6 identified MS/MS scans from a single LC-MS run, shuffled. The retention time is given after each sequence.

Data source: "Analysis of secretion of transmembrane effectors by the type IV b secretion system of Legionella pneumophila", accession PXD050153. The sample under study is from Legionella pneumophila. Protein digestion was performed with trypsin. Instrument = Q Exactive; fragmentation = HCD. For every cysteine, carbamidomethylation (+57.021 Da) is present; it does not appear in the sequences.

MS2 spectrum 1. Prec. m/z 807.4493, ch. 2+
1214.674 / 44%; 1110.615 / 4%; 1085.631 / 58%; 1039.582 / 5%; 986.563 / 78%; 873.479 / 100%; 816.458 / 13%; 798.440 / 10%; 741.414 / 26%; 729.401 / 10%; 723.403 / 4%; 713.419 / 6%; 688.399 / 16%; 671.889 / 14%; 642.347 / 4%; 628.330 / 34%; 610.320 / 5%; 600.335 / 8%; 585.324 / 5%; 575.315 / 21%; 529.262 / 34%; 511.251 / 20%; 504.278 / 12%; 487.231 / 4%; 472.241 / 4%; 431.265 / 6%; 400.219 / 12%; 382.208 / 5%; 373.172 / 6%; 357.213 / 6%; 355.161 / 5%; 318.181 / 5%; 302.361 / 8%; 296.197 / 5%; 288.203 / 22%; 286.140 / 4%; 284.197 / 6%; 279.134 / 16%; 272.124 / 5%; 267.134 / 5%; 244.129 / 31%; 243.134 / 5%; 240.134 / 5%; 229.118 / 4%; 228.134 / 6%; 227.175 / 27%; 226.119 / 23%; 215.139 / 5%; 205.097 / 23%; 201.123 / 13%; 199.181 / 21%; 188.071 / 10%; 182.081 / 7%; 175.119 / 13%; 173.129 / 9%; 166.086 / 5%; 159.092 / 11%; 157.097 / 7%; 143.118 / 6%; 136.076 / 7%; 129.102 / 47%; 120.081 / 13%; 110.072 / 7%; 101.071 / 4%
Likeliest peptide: GVDKQ[+0.9840]VLGQIASEIR
Confidence in the match: high, 99%
Next best: -
Assigned peaks:
1214.674 / 44% y11; 1110.615 / 4% b11; 1085.631 / 58% y10; 1039.582 / 5% b10; 986.563 / 78% y9; 873.479 / 100% y8; 816.458 / 13% y7; 798.440 / 10% b8; 741.414 / 26% b7; 729.401 / 10% y13^2+; 723.403 / 4% b7-18; 713.419 / 6% a7; 688.399 / 16% y6; 671.889 / 14% y12^2+; 642.347 / 4% ?; 628.330 / 34% b6; 610.320 / 5% b6-18; 600.335 / 8% a6; 585.324 / 5% ?; 575.315 / 21% y5; 529.262 / 34% b5; 511.251 / 20% b5-18; 504.278 / 12% y4; 487.231 / 4% ?; 472.241 / 4% internal VDKQ[+0.9840]; 431.265 / 6% ?; 400.219 / 12% b4; 382.208 / 5% b4-18; 373.172 / 6% internal DKQ[+0.9840]; 357.213 / 6% internal KQ[+0.9840]V; 355.161 / 5% ?; 318.181 / 5% ?; 302.361 / 8% ?; 296.197 / 5% ?; 288.203 / 22% y2; 286.140 / 4% ?; 284.197 / 6% ?; 279.134 / 16% ?; 272.124 / 5% b3; 267.134 / 5% ?; 244.129 / 31% a3; 243.134 / 5% internal EI; 240.134 / 5% ?; 229.118 / 4% internal Q[+0.9840]V; 228.134 / 6% ?; 227.175 / 27% ?; 226.119 / 23% ?; 215.139 / 5% internal EI-28; 205.097 / 23% ?; 201.123 / 13% internal Q[+0.9840]V-28; 199.181 / 21% ?; 188.071 / 10% ?; 182.081 / 7% ?; 175.119 / 13% y1; 173.129 / 9% ?; 166.086 / 5% ?; 159.092 / 11% ?; 157.097 / 7% b2; 143.118 / 6% ?; 136.076 / 7% ?; 129.102 / 47% a2; 120.081 / 13% ?; 110.072 / 7% ?; 101.071 / 4% immonium Q
Elution time: 36.5 minutes

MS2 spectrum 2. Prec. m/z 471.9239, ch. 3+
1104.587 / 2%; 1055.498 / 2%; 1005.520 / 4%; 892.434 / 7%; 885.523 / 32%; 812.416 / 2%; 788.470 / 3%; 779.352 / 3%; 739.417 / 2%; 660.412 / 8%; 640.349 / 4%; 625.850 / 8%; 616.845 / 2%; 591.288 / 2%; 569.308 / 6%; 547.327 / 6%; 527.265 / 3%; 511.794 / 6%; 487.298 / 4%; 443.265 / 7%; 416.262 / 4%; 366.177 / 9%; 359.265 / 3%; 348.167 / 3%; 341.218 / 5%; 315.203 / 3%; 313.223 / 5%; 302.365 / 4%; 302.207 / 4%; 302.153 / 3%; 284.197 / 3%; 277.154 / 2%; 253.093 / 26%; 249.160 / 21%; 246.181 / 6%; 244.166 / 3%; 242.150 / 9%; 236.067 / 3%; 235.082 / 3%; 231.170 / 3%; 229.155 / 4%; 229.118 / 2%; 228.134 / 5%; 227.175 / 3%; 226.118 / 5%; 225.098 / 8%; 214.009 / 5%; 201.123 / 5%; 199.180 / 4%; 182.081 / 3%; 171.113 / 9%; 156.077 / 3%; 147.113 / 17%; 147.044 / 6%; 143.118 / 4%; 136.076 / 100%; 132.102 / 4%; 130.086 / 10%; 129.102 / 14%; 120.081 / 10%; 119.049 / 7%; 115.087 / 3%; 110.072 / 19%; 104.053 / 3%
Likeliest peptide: YLDHPQLGMLVK
Confidence in the match: high, 99%
Next best: -
Assigned peaks:
1104.587 / 2% ?; 1055.498 / 2% b9; 1005.520 / 4% ?; 892.434 / 7% ?; 885.523 / 32% y8; 812.416 / 2% ?; 788.470 / 3% y7; 779.352 / 3% ?; 739.417 / 2% ?; 660.412 / 8% y6; 640.349 / 4% internal PQLGML; 625.850 / 8% y11^2+; 616.845 / 2% y11-18^2+; 591.288 / 2% ?; 569.308 / 6% y10^2+; 547.327 / 6% y5; 527.265 / 3% internal PQLGM; 511.794 / 6% y9^2+; 487.298 / 4% ?; 443.265 / 7% y8^2+; 416.262 / 4% ?; 366.177 / 9% internal LDH; 359.265 / 3% y3; 348.167 / 3% ?; 341.218 / 5% ?; 315.203 / 3% ?; 313.223 / 5% ?; 302.365 / 4% ?; 302.207 / 4% ?; 302.153 / 3% internal LGM; 284.197 / 3% ?; 277.154 / 2% b2; 253.093 / 26% internal DH; 249.160 / 21% a2; 246.181 / 6% y2; 244.166 / 3% ?; 242.150 / 9% internal QL; 236.067 / 3% ?; 235.082 / 3% ?; 231.170 / 3% ?; 229.155 / 4% y2-17; 229.118 / 2% internal LD; 228.134 / 5% ?; 227.175 / 3% ?; 226.118 / 5% internal PQ; 225.098 / 8% internal DH-28; 214.009 / 5% ?; 201.123 / 5% internal LD-28; 199.180 / 4% ?; 182.081 / 3% ?; 171.113 / 9% internal LG; 156.077 / 3% ?; 147.113 / 17% y1; 147.044 / 6% ?; 143.118 / 4% internal LG-28; 136.076 / 100% immonium Y; 132.102 / 4% ?; 130.086 / 10% y1-17; 129.102 / 14% y1-18; 120.081 / 10% ?; 119.049 / 7% ?; 115.087 / 3% ?; 110.072 / 19% immonium H; 104.053 / 3% immonium M
Elution time: 30.0 minutes

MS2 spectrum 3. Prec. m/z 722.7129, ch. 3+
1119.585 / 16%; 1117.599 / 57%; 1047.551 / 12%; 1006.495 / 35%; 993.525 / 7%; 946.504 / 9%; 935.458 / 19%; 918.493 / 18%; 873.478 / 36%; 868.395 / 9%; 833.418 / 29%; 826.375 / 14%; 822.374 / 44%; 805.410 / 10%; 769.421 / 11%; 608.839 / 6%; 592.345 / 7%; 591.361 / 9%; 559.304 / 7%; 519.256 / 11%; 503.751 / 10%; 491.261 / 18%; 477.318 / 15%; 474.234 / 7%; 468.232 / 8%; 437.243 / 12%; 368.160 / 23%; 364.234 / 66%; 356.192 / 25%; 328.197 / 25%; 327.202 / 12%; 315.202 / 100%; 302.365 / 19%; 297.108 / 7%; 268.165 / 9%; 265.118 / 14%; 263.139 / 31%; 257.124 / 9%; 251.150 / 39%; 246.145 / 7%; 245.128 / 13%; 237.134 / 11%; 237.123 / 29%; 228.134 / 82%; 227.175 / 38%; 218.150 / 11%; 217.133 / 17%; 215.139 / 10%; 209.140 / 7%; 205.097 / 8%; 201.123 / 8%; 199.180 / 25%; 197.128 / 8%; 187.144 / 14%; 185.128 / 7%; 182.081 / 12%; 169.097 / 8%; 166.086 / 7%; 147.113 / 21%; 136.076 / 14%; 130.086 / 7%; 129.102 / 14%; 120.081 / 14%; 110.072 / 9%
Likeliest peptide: HVINGADDIAITLGNM[+15.9949]TVPAK
Confidence in the match: high, 99%
Next best: -
Assigned peaks:
1119.585 / 16% b11; 1117.599 / 57% ?; 1047.551 / 12% y10; 1006.495 / 35% b10; 993.525 / 7% ?; 946.504 / 9% y9; 935.458 / 19% b9; 918.493 / 18% ?; 873.478 / 36% ?; 868.395 / 9% ?; 833.418 / 29% y8; 826.375 / 14% ?; 822.374 / 44% b8; 805.410 / 10% ?; 769.421 / 11% y8-64; 608.839 / 6% ?; 592.345 / 7% ?; 591.361 / 9% ?; 559.304 / 7% ?; 519.256 / 11% ?; 503.751 / 10% b10^2+; 491.261 / 18% ?; 477.318 / 15% ?; 474.234 / 7% ?; 468.232 / 8% b9^2+; 437.243 / 12% ?; 368.160 / 23% ?; 364.234 / 66% ?; 356.192 / 25% internal INGA; 328.197 / 25% ?; 327.202 / 12% internal VIN; 315.202 / 100% y3; 302.365 / 19% ?; 297.108 / 7% ?; 268.165 / 9% internal VPA; 265.118 / 14% ?; 263.139 / 31% ?; 257.124 / 9% ?; 251.150 / 39% ?; 246.145 / 7% ?; 245.128 / 13% ?; 237.134 / 11% b2; 237.123 / 29% ?; 228.134 / 82% ?; 227.175 / 38% ?; 218.150 / 11% y2; 217.133 / 17% ?; 215.139 / 10% ?; 209.140 / 7% a2; 205.097 / 8% ?; 201.123 / 8% y2-17; 199.180 / 25% ?; 197.128 / 8% ?; 187.144 / 14% ?; 185.128 / 7% ?; 182.081 / 12% ?; 169.097 / 8% ?; 166.086 / 7% ?; 147.113 / 21% y1; 136.076 / 14% ?; 130.086 / 7% y1-17; 129.102 / 14% y1-18; 120.081 / 14% ?; 110.072 / 9% immonium H
Elution time: 32.1 minutes

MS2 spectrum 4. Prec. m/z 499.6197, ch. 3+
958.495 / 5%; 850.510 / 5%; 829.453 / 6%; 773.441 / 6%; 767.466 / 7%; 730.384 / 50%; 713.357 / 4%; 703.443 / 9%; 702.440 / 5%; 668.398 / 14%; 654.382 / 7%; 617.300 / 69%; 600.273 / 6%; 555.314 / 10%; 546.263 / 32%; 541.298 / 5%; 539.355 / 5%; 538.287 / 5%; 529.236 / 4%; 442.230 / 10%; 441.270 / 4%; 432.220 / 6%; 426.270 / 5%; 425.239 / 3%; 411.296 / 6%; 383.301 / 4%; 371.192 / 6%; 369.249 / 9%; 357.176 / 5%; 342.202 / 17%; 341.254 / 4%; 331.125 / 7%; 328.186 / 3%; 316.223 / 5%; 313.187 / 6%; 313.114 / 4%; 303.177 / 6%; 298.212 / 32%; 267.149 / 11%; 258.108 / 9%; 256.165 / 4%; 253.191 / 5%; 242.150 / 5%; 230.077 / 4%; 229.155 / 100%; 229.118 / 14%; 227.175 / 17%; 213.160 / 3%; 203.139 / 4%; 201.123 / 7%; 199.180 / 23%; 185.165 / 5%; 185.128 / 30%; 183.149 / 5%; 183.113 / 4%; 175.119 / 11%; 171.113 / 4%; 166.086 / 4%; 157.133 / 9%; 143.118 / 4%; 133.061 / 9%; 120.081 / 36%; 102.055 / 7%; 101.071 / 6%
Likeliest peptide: ILALQEVIANQ[+0.9840]QR
Confidence in the match: fairly high, 90%
Next best: ILALQEVIANQQ[+0.9840]R (very low, 5%)
Assigned peaks (top candidate):
958.495 / 5% y8; 850.510 / 5% ?; 829.453 / 6% y7; 773.441 / 6% ?; 767.466 / 7% b7; 730.384 / 50% y6; 713.357 / 4% y6-17; 703.443 / 9% ?; 702.440 / 5% ?; 668.398 / 14% b6; 654.382 / 7% ?; 617.300 / 69% y5; 600.273 / 6% y5-17; 555.314 / 10% ?; 546.263 / 32% y4; 541.298 / 5% ?; 539.355 / 5% b5; 538.287 / 5% ?; 529.236 / 4% y4-17; 442.230 / 10% internal ALQE; 441.270 / 4% ?; 432.220 / 6% y3; 426.270 / 5% internal LALQ; 425.239 / 3% ?; 411.296 / 6% b4; 383.301 / 4% a4; 371.192 / 6% internal LQE; 369.249 / 9% ?; 357.176 / 5% internal QEV; 342.202 / 17% internal EVI; 341.254 / 4% ?; 331.125 / 7% ?; 328.186 / 3% ?; 316.223 / 5% ?; 313.187 / 6% internal ALQ; 313.114 / 4% ?; 303.177 / 6% y2; 298.212 / 32% b3; 267.149 / 11% ?; 258.108 / 9% internal QE; 256.165 / 4% ?; 253.191 / 5% ?; 242.150 / 5% internal LQ; 230.077 / 4% ?; 229.155 / 100% ?; 229.118 / 14% internal EV; 227.175 / 17% b2; 213.160 / 3% internal VI; 203.139 / 4% ?; 201.123 / 7% internal EV-28; 199.180 / 23% a2; 185.165 / 5% internal VI-28; 185.128 / 30% internal LA; 183.149 / 5% ?; 183.113 / 4% ?; 175.119 / 11% y1; 171.113 / 4% ?; 166.086 / 4% ?; 157.133 / 9% internal LA-28; 143.118 / 4% ?; 133.061 / 9% ?; 120.081 / 36% ?; 102.055 / 7% immonium E; 101.071 / 6% immonium Q
Elution time: 38.7 minutes

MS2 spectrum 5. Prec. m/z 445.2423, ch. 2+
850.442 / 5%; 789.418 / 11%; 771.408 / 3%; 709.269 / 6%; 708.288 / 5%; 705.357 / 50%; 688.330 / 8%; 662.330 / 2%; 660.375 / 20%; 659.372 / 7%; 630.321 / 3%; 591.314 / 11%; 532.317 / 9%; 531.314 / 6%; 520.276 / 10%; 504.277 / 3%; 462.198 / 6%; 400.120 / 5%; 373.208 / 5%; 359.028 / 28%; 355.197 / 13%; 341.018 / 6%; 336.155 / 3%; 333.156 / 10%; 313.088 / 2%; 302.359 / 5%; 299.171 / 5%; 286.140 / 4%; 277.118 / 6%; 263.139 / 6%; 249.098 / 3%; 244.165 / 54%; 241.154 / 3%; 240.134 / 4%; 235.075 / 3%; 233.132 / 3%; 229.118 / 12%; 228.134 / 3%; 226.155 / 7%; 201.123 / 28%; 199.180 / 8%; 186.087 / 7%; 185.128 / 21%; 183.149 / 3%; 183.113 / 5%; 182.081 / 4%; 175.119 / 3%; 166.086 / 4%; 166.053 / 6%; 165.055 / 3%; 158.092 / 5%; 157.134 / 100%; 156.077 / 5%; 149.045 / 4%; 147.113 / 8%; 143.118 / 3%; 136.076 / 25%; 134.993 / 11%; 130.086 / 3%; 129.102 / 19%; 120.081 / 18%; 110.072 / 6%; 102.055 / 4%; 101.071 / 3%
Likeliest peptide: AINAFEPK
Confidence in the match: high, 99%
Next best: -
Assigned peaks:
850.442 / 5% ?; 789.418 / 11% ?; 771.408 / 3% ?; 709.269 / 6% ?; 708.288 / 5% ?; 705.357 / 50% y6; 688.330 / 8% y6-17; 662.330 / 2% ?; 660.375 / 20% ?; 659.372 / 7% ?; 630.321 / 3% ?; 591.314 / 11% y5; 532.317 / 9% ?; 531.314 / 6% ?; 520.276 / 10% y4; 504.277 / 3% ?; 462.198 / 6% internal NAFE; 400.120 / 5% ?; 373.208 / 5% y3; 359.028 / 28% ?; 355.197 / 13% y3-18; 341.018 / 6% ?; 336.155 / 3% ?; 333.156 / 10% internal NAF; 313.088 / 2% ?; 302.359 / 5% ?; 299.171 / 5% b3; 286.140 / 4% ?; 277.118 / 6% internal FE; 263.139 / 6% ?; 249.098 / 3% ?; 244.165 / 54% y2; 241.154 / 3% ?; 240.134 / 4% ?; 235.075 / 3% ?; 233.132 / 3% ?; 229.118 / 12% ?; 228.134 / 3% internal IN; 226.155 / 7% y2-18; 201.123 / 28% ?; 199.180 / 8% ?; 186.087 / 7% internal NA; 185.128 / 21% b2; 183.149 / 3% ?; 183.113 / 5% ?; 182.081 / 4% ?; 175.119 / 3% ?; 166.086 / 4% ?; 166.053 / 6% ?; 165.055 / 3% ?; 158.092 / 5% internal NA-28; 157.134 / 100% a2; 156.077 / 5% ?; 149.045 / 4% ?; 147.113 / 8% y1; 143.118 / 3% ?; 136.076 / 25% ?; 134.993 / 11% ?; 130.086 / 3% y1-17; 129.102 / 19% y1-18; 120.081 / 18% immonium F; 110.072 / 6% ?; 102.055 / 4% immonium E; 101.071 / 3% ?
Elution time: 18.5 minutes

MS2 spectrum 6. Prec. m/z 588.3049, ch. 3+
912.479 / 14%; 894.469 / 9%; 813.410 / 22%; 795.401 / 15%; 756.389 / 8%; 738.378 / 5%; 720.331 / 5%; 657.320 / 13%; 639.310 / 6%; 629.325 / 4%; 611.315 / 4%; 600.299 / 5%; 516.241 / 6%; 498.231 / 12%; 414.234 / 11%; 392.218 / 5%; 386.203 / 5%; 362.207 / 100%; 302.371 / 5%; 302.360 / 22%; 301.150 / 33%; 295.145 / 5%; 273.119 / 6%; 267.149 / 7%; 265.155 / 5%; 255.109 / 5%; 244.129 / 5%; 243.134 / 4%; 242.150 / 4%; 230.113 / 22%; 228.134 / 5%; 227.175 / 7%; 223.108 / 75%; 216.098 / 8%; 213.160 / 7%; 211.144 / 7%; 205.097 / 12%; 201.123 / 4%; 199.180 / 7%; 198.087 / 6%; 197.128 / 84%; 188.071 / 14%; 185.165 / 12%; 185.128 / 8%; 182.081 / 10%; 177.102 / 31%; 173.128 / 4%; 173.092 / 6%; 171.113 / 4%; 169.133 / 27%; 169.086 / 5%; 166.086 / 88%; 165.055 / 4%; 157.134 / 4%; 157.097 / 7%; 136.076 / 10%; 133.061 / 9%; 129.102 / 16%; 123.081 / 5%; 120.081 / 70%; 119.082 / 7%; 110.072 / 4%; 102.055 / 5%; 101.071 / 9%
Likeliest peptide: TQALGEGVGVIGSQSGVGF
Confidence in the match: high, 99%
Next best: -
Assigned peaks:
912.479 / 14% b10; 894.469 / 9% b10-18; 813.410 / 22% b9; 795.401 / 15% b9-18; 756.389 / 8% b8; 738.378 / 5% b8-18; 720.331 / 5% y8-18; 657.320 / 13% b7; 639.310 / 6% b7-18; 629.325 / 4% a7; 611.315 / 4% ?; 600.299 / 5% b6; 516.241 / 6% ?; 498.231 / 12% ?; 414.234 / 11% b4; 392.218 / 5% ?; 386.203 / 5% internal IGSQ; 362.207 / 100% ?; 302.371 / 5% ?; 302.360 / 22% ?; 301.150 / 33% b3; 295.145 / 5% ?; 273.119 / 6% internal GSQ; 267.149 / 7% ?; 265.155 / 5% ?; 255.109 / 5% internal GSQ-18; 244.129 / 5% internal SGV; 243.134 / 4% ?; 242.150 / 4% internal ALG; 230.113 / 22% b2; 228.134 / 5% ?; 227.175 / 7% ?; 223.108 / 75% y2; 216.098 / 8% internal SQ; 213.160 / 7% internal VI; 211.144 / 7% ?; 205.097 / 12% y2-18; 201.123 / 4% ?; 199.180 / 7% ?; 198.087 / 6% internal SQ-18; 197.128 / 84% ?; 188.071 / 14% ?; 185.165 / 12% internal VI-28; 185.128 / 8% internal AL; 182.081 / 10% ?; 177.102 / 31% ?; 173.128 / 4% ?; 173.092 / 6% ?; 171.113 / 4% internal LG; 169.133 / 27% ?; 169.086 / 5% ?; 166.086 / 88% y1; 165.055 / 4% ?; 157.134 / 4% internal AL-28; 157.097 / 7% internal GV; 136.076 / 10% ?; 133.061 / 9% ?; 129.102 / 16% internal GV-28; 123.081 / 5% ?; 120.081 / 70% immonium F; 119.082 / 7% ?; 110.072 / 4% ?; 102.055 / 5% immonium E; 101.071 / 9% immonium Q
Elution time: 42.0 minutes